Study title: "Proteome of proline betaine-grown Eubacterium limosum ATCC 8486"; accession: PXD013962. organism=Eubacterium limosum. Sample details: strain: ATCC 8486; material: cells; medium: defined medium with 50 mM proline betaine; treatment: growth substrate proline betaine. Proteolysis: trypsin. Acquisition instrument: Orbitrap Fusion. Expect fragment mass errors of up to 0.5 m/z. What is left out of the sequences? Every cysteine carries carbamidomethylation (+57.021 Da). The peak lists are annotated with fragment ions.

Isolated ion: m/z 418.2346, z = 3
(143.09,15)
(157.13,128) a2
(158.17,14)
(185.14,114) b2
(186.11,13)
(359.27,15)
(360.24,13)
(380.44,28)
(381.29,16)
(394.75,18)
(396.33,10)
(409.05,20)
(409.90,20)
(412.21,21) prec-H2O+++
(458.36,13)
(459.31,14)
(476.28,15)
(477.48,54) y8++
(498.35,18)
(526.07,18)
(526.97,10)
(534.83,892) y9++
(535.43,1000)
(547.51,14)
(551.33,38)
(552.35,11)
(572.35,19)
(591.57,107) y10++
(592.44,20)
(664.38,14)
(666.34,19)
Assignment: ALDDINITIHK - 0.90
Modifications: none
Elemental formula: C55H93N15O18
Calculated mass: 1251.6823 Da
Precursor mass error: -0.3 ppm
Cleavages seen: 3 of 10
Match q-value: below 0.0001
Residues the ladder does not order: D4-K11